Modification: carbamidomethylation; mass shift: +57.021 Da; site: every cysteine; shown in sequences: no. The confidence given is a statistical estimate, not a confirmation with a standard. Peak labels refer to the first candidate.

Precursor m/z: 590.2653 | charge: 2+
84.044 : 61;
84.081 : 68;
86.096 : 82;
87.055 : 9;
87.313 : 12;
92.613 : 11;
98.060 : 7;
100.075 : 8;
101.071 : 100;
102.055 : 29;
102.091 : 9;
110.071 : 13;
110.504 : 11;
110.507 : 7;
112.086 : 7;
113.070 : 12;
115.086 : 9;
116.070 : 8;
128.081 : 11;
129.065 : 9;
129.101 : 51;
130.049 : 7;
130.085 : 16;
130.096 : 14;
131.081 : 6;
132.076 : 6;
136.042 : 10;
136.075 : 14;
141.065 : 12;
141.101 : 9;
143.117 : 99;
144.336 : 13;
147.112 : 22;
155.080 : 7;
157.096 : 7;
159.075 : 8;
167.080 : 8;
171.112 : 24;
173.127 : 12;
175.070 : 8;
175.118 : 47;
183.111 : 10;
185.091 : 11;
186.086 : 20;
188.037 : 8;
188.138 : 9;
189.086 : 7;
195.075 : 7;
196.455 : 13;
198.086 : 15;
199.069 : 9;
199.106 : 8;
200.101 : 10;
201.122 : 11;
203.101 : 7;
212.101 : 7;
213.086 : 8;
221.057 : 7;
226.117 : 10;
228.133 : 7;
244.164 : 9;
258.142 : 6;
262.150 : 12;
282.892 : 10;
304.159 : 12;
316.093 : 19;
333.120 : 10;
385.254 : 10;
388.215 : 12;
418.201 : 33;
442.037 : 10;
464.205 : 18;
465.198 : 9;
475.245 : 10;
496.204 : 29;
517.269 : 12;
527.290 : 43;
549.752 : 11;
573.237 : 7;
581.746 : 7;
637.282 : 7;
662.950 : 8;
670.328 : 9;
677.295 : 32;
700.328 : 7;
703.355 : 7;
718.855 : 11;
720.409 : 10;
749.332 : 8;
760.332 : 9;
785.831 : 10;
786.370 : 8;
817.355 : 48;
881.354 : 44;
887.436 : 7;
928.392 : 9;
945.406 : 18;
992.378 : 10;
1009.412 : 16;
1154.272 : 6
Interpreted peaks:
* 175.118 = y1+ +R
* 304.159 = y2+ +E
* 418.201 = y3+ +N
* 517.269 = y4+ +V
* 677.295 = y5+ +C
* 881.354 = y7+ +GM(+15.99)
* 1009.412 = y8+ +Q
* 171.112 = b2+ +GL
* 760.332 = y6-CH4SO+
* 817.355 = y7-CH4SO+
* 992.378 = y8-NH3+
* 496.204 = y8-H2O++
* 143.117 = a2+
* 581.746 = prec-NH3++
* 333.120 = internal QGM(+15.99)
* 84.044 = E-H2O immonium
* 86.096 = L/I immonium
* 87.055 = N immonium
* 101.071 = Q immonium
* 102.055 = E immonium
* 112.086 = R-NH3 immonium
ID: GLQGM(+15.99)CVNER
Conf.: confident
Formula: C45H78N16O17S2
Mass error: -1.0 ppm
Intensity explained: 44%
Protein match: peptidylprolyl isomerase (FKBP10, A0A671XTI6)
Protein positions: 108-117
Organism: Sparus aurata
Measured neutral mass: 1178.516 Da
Order not fixed by the main ion series: G1-L2, G4-M5

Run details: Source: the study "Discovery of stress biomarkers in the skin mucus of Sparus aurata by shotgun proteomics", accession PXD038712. Source species: Sparus aurata. Proteins were digested with trypsin. What were the spectra measured on? Q Exactive.